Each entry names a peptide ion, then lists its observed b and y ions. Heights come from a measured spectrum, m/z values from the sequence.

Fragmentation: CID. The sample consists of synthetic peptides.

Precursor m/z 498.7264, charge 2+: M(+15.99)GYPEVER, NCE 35
175.119 -> I=10 [y1]
205.064 -> I=90 [b2]
304.162 -> I=53 [y2]
315.166 -> I=25 [y5++]
368.127 -> I=523 [b3]
396.698 -> I=34 [y6++]
403.230 -> I=27 [y3]
425.209 -> I=1 [y7++]
465.180 -> I=6 [b4]
532.273 -> I=13 [y4]
594.223 -> I=9 [b5]
629.325 -> I=1000 [y5]
693.291 -> I=17 [b6]
792.389 -> I=36 [y6]
822.334 -> I=11 [b7]
849.410 -> I=20 [y7]

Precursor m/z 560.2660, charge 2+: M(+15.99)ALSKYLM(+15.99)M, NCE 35
219.080 -> I=203 [b2]
274.149 -> I=28 [b5++]
297.094 -> I=317 [y2]
332.164 -> I=359 [b3]
351.172 -> I=34 [y5++]
410.178 -> I=69 [y3]
412.223 -> I=101 [b7++]
419.196 -> I=356 [b4]
451.230 -> I=65 [y7++]
485.740 -> I=1000 [b8++]
486.748 -> I=263 [y8++]
547.291 -> I=98 [b5]
573.241 -> I=56 [y4]
701.336 -> I=156 [y5]
710.354 -> I=144 [b6]
788.368 -> I=745 [y6]
823.438 -> I=421 [b7]
901.452 -> I=304 [y7]
970.474 -> I=241 [b8]
972.489 -> I=122 [y8]

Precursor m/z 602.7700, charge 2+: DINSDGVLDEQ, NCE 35
229.118 -> I=9 [b2]
276.119 -> I=47 [y2]
343.161 -> I=38 [b3]
391.146 -> I=246 [y3]
430.193 -> I=58 [b4]
504.230 -> I=1000 [y4]
545.220 -> I=85 [b5]
603.298 -> I=1 [y5]
660.320 -> I=101 [y6]
701.310 -> I=824 [b7]
775.347 -> I=92 [y7]
814.394 -> I=338 [b8]
862.379 -> I=61 [y8]
929.421 -> I=95 [b9]
976.422 -> I=18 [y9]
1058.464 -> I=126 [b10]
1089.506 -> I=1 [y10]

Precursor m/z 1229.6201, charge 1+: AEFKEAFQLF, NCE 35
348.155 -> I=3 [b3]
407.229 -> I=2 [y3]
476.250 -> I=61 [b4]
554.297 -> I=7 [y4]
605.293 -> I=92 [b5]
625.334 -> I=5 [y5]
676.330 -> I=112 [b6]
754.377 -> I=17 [y6]
823.398 -> I=258 [b7]
882.472 -> I=60 [y7]
951.457 -> I=295 [b8]
1029.540 -> I=278 [y8]
1064.541 -> I=1000 [b9]
1158.583 -> I=3 [y9]

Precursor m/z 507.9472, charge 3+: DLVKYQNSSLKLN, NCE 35
228.644 -> I=8 [b4++]
229.118 -> I=325 [b2]
244.166 -> I=5 [y4++]
246.145 -> I=8 [y2]
287.682 -> I=12 [y5++]
310.176 -> I=3 [b5++]
328.187 -> I=103 [b3]
331.198 -> I=25 [y6++]
374.205 -> I=61 [b6++]
374.240 -> I=61 [y3]
388.219 -> I=32 [y7++]
431.227 -> I=74 [b7++]
452.248 -> I=77 [y8++]
456.282 -> I=17 [b4]
474.743 -> I=349 [b8++]
487.324 -> I=198 [y4]
518.259 -> I=17 [b9++]
533.780 -> I=39 [y9++]
574.356 -> I=350 [y5]
597.828 -> I=262 [y10++]
619.345 -> I=7 [b5]
638.848 -> I=618 [b11++]
647.362 -> I=1000 [y11++]
661.388 -> I=75 [y6]
695.390 -> I=46 [b12++]
703.904 -> I=4 [y12++]
747.404 -> I=45 [b6]
775.431 -> I=23 [y7]
861.446 -> I=26 [b7]
903.489 -> I=1 [y8]
948.479 -> I=3 [b8]
1035.510 -> I=2 [b9]
1066.553 -> I=1 [y9]
1148.595 -> I=3 [b10]

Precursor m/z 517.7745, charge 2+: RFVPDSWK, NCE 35
147.113 -> I=16 [y1]
268.129 -> I=1 [y4++]
304.177 -> I=10 [b2]
308.166 -> I=1 [b5++]
333.192 -> I=64 [y2]
351.682 -> I=2 [b6++]
366.190 -> I=1 [y6++]
403.245 -> I=186 [b3]
420.224 -> I=675 [y3]
439.724 -> I=1 [y7++]
444.722 -> I=2 [b7++]
500.298 -> I=28 [b4]
535.251 -> I=9 [y4]
615.325 -> I=1000 [b5]
632.304 -> I=147 [y5]
702.357 -> I=249 [b6]
731.372 -> I=19 [y6]
878.441 -> I=40 [y7]
888.436 -> I=358 [b7]

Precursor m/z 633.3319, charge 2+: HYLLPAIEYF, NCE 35
301.130 -> I=5 [b2]
312.679 -> I=13 [b5++]
329.150 -> I=149 [y2]
348.197 -> I=2 [b6++]
404.739 -> I=46 [b7++]
414.214 -> I=8 [b3]
458.192 -> I=147 [y3]
469.261 -> I=226 [b8++]
527.298 -> I=210 [b4]
550.792 -> I=1000 [b9++]
571.276 -> I=38 [y4]
624.350 -> I=486 [b5]
642.313 -> I=6 [y5]
695.388 -> I=31 [b6]
739.366 -> I=167 [y6]
808.472 -> I=342 [b7]
852.450 -> I=12 [y7]
937.514 -> I=553 [b8]
965.534 -> I=4 [y8]
1100.578 -> I=115 [b9]
1128.598 -> I=4 [y9]

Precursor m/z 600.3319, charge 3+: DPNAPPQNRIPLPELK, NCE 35
195.123 -> I=39 [y3++]
213.087 -> I=73 [b2]
260.197 -> I=150 [y2]
300.192 -> I=12 [y5++]
327.130 -> I=272 [b3]
348.718 -> I=38 [y6++]
389.239 -> I=20 [y3]
398.167 -> I=1000 [b4]
405.260 -> I=7 [y7++]
483.311 -> I=25 [y8++]
486.292 -> I=134 [y4]
495.220 -> I=35 [b5]
495.741 -> I=60 [b9++]
540.332 -> I=51 [y9++]
592.273 -> I=28 [b6]
600.810 -> I=4 [b11++]
604.362 -> I=22 [y10++]
652.888 -> I=228 [y11++]
657.352 -> I=74 [b12++]
696.429 -> I=483 [y6]
720.331 -> I=49 [b7]
736.933 -> I=779 [y13++]
770.399 -> I=334 [b14++]
793.954 -> I=948 [y14++]
809.513 -> I=33 [y7]
826.941 -> I=135 [b15++]
842.481 -> I=24 [y15++]
965.614 -> I=7 [y8]
990.475 -> I=5 [b9]
1079.657 -> I=1 [y9]
1103.559 -> I=31 [b10]
1207.716 -> I=1 [y10]
1304.769 -> I=3 [y11]
1313.696 -> I=6 [b12]
1401.821 -> I=1 [y12]

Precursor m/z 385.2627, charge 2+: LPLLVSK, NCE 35
147.113 -> I=10 [y1]
211.144 -> I=88 [b2]
223.652 -> I=1 [y4++]
234.145 -> I=19 [y2]
280.194 -> I=17 [y5++]
324.228 -> I=29 [b3]
328.721 -> I=1000 [y6++]
333.213 -> I=39 [y3]
437.312 -> I=12 [b4]
446.297 -> I=71 [y4]
536.381 -> I=17 [b5]
559.381 -> I=281 [y5]
623.413 -> I=9 [b6]
656.434 -> I=325 [y6]

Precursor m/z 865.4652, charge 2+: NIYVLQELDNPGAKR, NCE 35
303.214 -> I=22 [y2]
374.251 -> I=35 [y3]
379.201 -> I=3 [y7++]
391.198 -> I=237 [b3]
431.272 -> I=33 [y4]
490.266 -> I=154 [b4]
500.265 -> I=3 [y9++]
528.325 -> I=305 [y5]
564.294 -> I=20 [y10++]
603.350 -> I=98 [b5]
620.836 -> I=73 [y11++]
642.368 -> I=1000 [y6]
670.370 -> I=63 [y12++]
731.409 -> I=55 [b6]
751.902 -> I=445 [y13++]
757.395 -> I=219 [y7]
778.409 -> I=3 [b14++]
808.444 -> I=66 [y14++]
860.451 -> I=2 [b7]
870.479 -> I=125 [y8]
973.535 -> I=125 [b8]
999.522 -> I=381 [y9]
1088.562 -> I=254 [b9]
1127.580 -> I=336 [y10]
1202.605 -> I=59 [b10]
1240.664 -> I=412 [y11]
1299.658 -> I=12 [b11]
1339.733 -> I=145 [y12]
1356.679 -> I=9 [b12]
1427.717 -> I=15 [b13]
1502.796 -> I=84 [y13]
1555.812 -> I=20 [b14]

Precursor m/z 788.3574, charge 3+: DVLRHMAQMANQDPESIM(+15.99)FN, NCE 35
280.129 -> I=63 [y2]
311.177 -> I=6 [b5++]
328.187 -> I=4 [b3]
412.216 -> I=14 [b7++]
427.165 -> I=62 [y3]
476.245 -> I=56 [b8++]
484.288 -> I=8 [b4]
540.249 -> I=16 [y4]
541.765 -> I=39 [b9++]
577.284 -> I=70 [b10++]
621.347 -> I=47 [b5]
627.281 -> I=29 [y5]
634.305 -> I=53 [b11++]
698.335 -> I=206 [b12++]
752.387 -> I=68 [b6]
755.848 -> I=390 [b13++]
756.323 -> I=390 [y6]
804.375 -> I=21 [b14++]
823.424 -> I=11 [b7]
853.376 -> I=101 [y7]
868.896 -> I=156 [b15++]
912.412 -> I=76 [b16++]
940.392 -> I=15 [y16++]
951.483 -> I=40 [b8]
968.954 -> I=264 [b17++]
1018.443 -> I=14 [y17++]
1042.472 -> I=1000 [b18++]
1074.985 -> I=12 [y18++]
1082.523 -> I=7 [b9]
1096.462 -> I=16 [y9]
1116.006 -> I=496 [b19++]
1124.519 -> I=6 [y19++]
1153.561 -> I=9 [b10]
1210.505 -> I=35 [y10]
1267.603 -> I=2 [b11]
1281.542 -> I=14 [y11]
1395.662 -> I=2 [b12]
1412.582 -> I=9 [y12]
1510.689 -> I=10 [b13]
1540.641 -> I=1 [y13]
1611.678 -> I=1 [y14]